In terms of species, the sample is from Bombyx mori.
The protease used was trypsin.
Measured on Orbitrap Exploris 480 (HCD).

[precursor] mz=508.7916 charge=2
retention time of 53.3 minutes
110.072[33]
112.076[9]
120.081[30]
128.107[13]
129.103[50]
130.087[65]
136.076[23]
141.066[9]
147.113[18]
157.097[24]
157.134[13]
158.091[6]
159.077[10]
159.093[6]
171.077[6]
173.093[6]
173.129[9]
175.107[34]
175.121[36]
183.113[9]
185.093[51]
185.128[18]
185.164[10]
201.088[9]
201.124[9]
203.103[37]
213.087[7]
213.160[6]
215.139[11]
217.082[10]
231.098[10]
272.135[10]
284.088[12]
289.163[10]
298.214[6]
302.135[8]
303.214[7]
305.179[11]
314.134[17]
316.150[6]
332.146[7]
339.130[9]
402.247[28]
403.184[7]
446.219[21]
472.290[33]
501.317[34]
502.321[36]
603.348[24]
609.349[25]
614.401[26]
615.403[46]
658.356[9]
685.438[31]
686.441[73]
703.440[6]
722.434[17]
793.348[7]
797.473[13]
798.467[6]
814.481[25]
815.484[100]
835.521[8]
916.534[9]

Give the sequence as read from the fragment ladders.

Precursor m/z 508.7916, charge 2+, neutral mass 1015.569 Da.

y series, read from the C-terminus, starting from water plus a proton (19.018):
y1 175.121: +156.103 = R
y2 289.163: +114.042 = N
y3 402.247: +113.084 = L/I
y4 501.317: +99.070 = V
y5 614.401: +113.084 = L/I
y6 685.438: +71.037 = A
y7 814.481: +129.043 = E
Gap from the last y ion to MH+: 202.09 = a gap that may be A + M, or T + T (this step gives no order)

b-ion ladder, read starting at the N-terminus, from a single proton (1.007):
b2 203.103: +202.096 = a gap that may be A + M, or T + T (this step gives no order)
b3 332.146: +129.043 = E
b4 403.184: +71.038 = A

These steps get as far as [202.096 Da]EALVLNR, leaving the gaps open. L is written for L/I.

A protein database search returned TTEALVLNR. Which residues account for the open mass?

The gap of 202.096 is TT, calculated 202.095.
Total: 1015.566 Da calculated, 1015.569 Da from the precursor.

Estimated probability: 99%
Assignments: y1 = 175.121, y2 = 289.163, y3 = 402.247, y4 = 501.317, y5 = 614.401, y6 = 685.438, y7 = 814.481, b2 = 203.103, b3 = 332.146, b4 = 403.184, y1-17 = 158.091, y2-17 = 272.135, b2-18 = 185.093, b3-18 = 314.134, a2 = 175.107, int. TEA = 302.135